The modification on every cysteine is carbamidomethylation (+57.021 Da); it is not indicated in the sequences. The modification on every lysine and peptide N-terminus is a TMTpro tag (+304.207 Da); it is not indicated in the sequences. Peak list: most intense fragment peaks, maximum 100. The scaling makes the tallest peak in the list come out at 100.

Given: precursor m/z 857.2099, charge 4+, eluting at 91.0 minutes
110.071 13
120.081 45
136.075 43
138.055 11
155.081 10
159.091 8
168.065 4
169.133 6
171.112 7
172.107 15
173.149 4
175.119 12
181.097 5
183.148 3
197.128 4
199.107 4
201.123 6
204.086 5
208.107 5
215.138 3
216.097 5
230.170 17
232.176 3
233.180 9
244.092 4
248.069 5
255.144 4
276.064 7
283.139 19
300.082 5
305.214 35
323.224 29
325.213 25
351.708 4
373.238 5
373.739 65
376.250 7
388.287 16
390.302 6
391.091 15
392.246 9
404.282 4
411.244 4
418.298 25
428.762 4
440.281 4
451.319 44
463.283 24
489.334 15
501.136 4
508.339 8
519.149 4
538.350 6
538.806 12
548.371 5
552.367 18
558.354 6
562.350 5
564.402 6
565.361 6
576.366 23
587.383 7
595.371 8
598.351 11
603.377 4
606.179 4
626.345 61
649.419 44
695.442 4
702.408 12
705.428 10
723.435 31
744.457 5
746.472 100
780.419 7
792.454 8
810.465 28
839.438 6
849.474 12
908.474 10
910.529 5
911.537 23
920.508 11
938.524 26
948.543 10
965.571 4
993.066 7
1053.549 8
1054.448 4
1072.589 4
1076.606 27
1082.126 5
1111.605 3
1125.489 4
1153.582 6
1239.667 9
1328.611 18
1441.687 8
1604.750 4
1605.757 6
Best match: IASFSQN(deam)CDIYPGKDFVQPPTK, probability 0.98
PTMs: deamidation on N7
Molecular formula: C137[13C]21H244N30[15N]6O45S
Backbone bonds with an ion: 15 of 21
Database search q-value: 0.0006
Taxon: Homo sapiens
Residues whose order the peaks leave open: C8-D9, P12-D15, F16-Q18
Ions assigned: 120.081 -> imm F, 136.075 -> imm Y, 155.081 -> internal-PG, 171.112 -> internal-PT-CO, 181.097 -> internal-PT-H2O, 199.107 -> internal-PT, 216.097 -> internal-SQ, 244.092 -> internal-QN(deam), 248.069 -> internal-N(deam)C-CO, 276.064 -> internal-N(deam)C, 305.214 -> tag ion, 325.213 -> y3++, 373.739 -> y4++, 390.302 -> a1, 391.091 -> internal-N(deam)CD, 418.298 -> b1, 428.762 -> y5-H2O++, 451.319 -> y1, 489.334 -> b2, 519.149 -> internal-QN(deam)CD, 548.371 -> a3, 552.367 -> y2, 558.354 -> b3-H2O, 576.366 -> b3, 587.383 -> internal-PGK, 649.419 -> y3, 695.442 -> a4, 702.408 -> internal-PGKD, 705.428 -> b4-H2O, 723.435 -> b4, 746.472 -> y4, 792.454 -> b5-H2O, 810.465 -> b5, 849.474 -> internal-PGKDF, 910.529 -> a6, 911.537 -> y11++, 920.508 -> b6-H2O, 938.524 -> b6, 948.543 -> internal-PGKDFV, 993.066 -> y12++, 1053.549 -> b7, 1153.582 -> b15++, 1328.611 -> b9, 1441.687 -> b10, 1604.750 -> b11, 1605.757 -> b11 isotope

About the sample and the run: The sample was prepared from Homo sapiens. The proteins were cleaved with trypsin. These are HCD spectra acquired on Orbitrap Exploris 480.